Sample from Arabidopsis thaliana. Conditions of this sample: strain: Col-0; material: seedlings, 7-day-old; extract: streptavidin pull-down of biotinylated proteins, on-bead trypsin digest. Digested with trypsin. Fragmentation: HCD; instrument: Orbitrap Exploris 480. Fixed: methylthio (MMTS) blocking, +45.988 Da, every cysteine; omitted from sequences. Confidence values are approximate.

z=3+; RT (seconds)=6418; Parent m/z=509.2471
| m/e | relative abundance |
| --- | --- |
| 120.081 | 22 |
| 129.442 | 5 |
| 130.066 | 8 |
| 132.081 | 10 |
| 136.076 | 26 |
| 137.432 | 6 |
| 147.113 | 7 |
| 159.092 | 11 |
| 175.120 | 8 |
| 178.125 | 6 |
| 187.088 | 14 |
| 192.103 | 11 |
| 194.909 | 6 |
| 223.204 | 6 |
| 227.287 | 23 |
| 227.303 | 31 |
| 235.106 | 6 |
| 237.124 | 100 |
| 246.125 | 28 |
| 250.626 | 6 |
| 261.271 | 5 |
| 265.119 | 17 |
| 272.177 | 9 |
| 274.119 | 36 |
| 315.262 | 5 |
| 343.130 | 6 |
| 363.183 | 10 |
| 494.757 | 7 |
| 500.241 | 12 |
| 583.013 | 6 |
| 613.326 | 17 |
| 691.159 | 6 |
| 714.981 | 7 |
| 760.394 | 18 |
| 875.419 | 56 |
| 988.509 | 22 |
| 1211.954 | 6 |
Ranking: {"TYSWIDFLHMGR": 0.99}
Mods: none
Calculated monoisotopic mass: 1524.7184 Da
Error: +0.7 ppm
Matched intensity: 68%
Precursor neutral mass: 1524.719 Da
Marked peaks:
  120.081 imm(F)
  136.076 imm(Y)
  159.092 imm(W)
  175.120 y1
  237.124 a2
  246.125 internal SW-CO
  250.626 y4++
  265.119 b2
  274.119 internal SW
  363.183 y3
  494.757 y8++
  500.241 y4
  613.326 y5
  760.394 y6
  875.419 y7
  988.509 y8